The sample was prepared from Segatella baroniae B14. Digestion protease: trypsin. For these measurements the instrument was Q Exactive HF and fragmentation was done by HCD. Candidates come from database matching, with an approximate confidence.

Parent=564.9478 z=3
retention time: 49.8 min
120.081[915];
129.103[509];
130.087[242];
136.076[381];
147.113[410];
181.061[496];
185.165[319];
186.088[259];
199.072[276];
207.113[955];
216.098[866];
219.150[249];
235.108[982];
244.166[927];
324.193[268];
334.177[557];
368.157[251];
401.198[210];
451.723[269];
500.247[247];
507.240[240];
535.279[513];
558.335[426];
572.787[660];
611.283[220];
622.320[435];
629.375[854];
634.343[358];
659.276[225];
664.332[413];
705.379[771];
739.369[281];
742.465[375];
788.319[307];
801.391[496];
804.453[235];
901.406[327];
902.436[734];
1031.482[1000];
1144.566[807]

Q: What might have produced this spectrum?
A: SQSFVIETHEQYPK
Certainty: 0.99

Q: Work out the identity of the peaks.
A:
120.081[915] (F immonium);
129.103[509] (y(1)-H2O);
130.087[242] (y(1)-NH3);
136.076[381] (Y immonium);
147.113[410] (y(1));
181.061[496] (unknown);
185.165[319] (unknown);
186.088[259] (unknown);
199.072[276] (b(2)-NH3);
207.113[955] (SF-CO internal);
216.098[866] (b(2));
219.150[249] (unknown);
235.108[982] (SF internal);
244.166[927] (y(2));
324.193[268] (unknown);
334.177[557] (SFV internal);
368.157[251] (ETH internal);
401.198[210] (y(6)++);
451.723[269] (y(7)++);
500.247[247] (unknown);
507.240[240] (y(8)-H2O++);
535.279[513] (unknown);
558.335[426] (unknown);
572.787[660] (y(9)++);
611.283[220] (unknown);
622.320[435] (y(10)++);
629.375[854] (unknown);
634.343[358] (unknown);
659.276[225] (unknown);
664.332[413] (y(5));
705.379[771] (unknown);
739.369[281] (y(12)++);
742.465[375] (unknown);
788.319[307] (unknown);
801.391[496] (y(6));
804.453[235] (unknown);
901.406[327] (unknown);
902.436[734] (y(7));
1031.482[1000] (y(8));
1144.566[807] (y(9))

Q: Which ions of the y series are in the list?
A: y1, y2, y5, y6, y7, y8, y9, y10 and y12.

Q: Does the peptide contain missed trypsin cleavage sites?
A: There are none.

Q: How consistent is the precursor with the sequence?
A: Error +3.6 ppm vs. calculated m/z 564.9458.

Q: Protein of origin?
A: Uncharacterized protein (PBR_2602, D8DYV7), residues 25 to 38.